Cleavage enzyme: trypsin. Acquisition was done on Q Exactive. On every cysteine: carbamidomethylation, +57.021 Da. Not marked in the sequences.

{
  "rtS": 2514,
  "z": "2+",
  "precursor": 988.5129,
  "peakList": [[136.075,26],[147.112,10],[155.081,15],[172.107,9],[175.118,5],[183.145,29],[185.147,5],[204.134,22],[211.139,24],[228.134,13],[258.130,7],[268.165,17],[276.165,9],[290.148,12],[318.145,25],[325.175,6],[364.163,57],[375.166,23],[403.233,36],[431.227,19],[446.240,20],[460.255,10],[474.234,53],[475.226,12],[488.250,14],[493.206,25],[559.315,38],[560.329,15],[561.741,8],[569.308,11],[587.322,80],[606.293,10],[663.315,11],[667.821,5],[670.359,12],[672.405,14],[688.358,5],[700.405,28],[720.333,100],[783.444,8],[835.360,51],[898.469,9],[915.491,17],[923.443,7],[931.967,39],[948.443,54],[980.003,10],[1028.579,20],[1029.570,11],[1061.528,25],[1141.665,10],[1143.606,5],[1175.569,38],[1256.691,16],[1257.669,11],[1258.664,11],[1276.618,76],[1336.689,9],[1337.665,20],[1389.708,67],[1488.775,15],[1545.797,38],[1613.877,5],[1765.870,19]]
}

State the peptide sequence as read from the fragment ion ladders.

Converting the precursor at m/z 988.5129 (2+) to neutral mass gives 1975.011 Da.

From a start of water plus a proton (19.018), the y ions read from the C-terminal end:
y1 147.112: +128.094 = K
y2 204.134: +57.022 = G
y3 364.163: +160.029 = C(+57.02)
y4 493.206: +129.043 = E
y5 606.293: +113.087 = L/I
y6 663.315: +57.022 = G
y7 720.333: +57.018 = G
y8 835.360: +115.027 = perhaps D
y9 948.443: +113.083 = L/I
y10 1061.528: +113.085 = L/I
y11 1175.569: +114.041 = N
y12 1276.618: +101.049 = T
y13 1389.708: +113.090 = L/I
y14 1488.775: +99.067 = V
y15 1545.797: +57.022 = G
y17 1765.870: +220.073 = a mass that would fit G + Y
How far from the last y ion to MH+? 210.15 = a mass that would fit L/I + P

Beginning at a proton (1.007), read the b ions from the N-terminus:
b? 268.165: +267.158 = a gap of unknown composition
b? 431.227: +163.062 = Y
b? 488.250: +57.023 = G
b? 587.322: +99.072 = V
b? 700.405: +113.083 = L/I
b? 915.491: +215.086 = a mass that would fit N + T, or Q + S
b? 1028.579: +113.088 = L/I
b? 1141.665: +113.086 = L/I
b? 1256.691: +115.026 = perhaps D

Given the precursor mass, the b ion at 268.165 and the y ion at 1765.870 break bonds that are 57.01 apart: G

These steps get as far as [gap 210.15]GYGVLTNLL[gap 115.026]GGLECGK, leaving the gaps open. Each L may be isoleucine.

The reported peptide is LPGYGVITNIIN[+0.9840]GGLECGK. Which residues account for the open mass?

210.15 = LP (calculated 210.137)
115.026 = N[+0.9840] (calculated 115.027)
Total: 1975.008 Da calculated, 1975.011 Da from the precursor.

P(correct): 99%
Matched peaks: 147.112 [y1 +K], 204.134 [y2 +G], 364.163 [y3 +C], 493.206 [y4 +E], 606.293 [y5 +L], 663.315 [y6 +G], 720.333 [y7 +G], 835.360 [y8 +N[+0.9840]], 948.443 [y9 +I], 1061.528 [y10 +I], 1175.569 [y11 +N], 1276.618 [y12 +T], 1389.708 [y13 +I], 1488.775 [y14 +V], 1545.797 [y15 +G], 1765.870 [y17 +GY], 931.967 [y18^2+ +P], 268.165 [b3 +LPG], 431.227 [b4 +Y], 488.250 [b5 +G], 587.322 [b6 +V], 700.405 [b7 +I], 915.491 [b9 +TN], 1028.579 [b10 +I], 1141.665 [b11 +I], 1256.691 [b12 +N[+0.9840]], 923.443 [y18-NH3^2+], 569.308 [b6-H2O], 783.444 [b8-H2O], 898.469 [b9-NH3], 403.233 [a4], 460.255 [a5], 672.405 [a7], 980.003 [p-NH3^2+], 155.081 [internal PG], 228.134 [internal NI], 318.145 [internal PGY], 375.166 [internal PGYG], 474.234 [internal PGYGV], 136.075 [imm Y]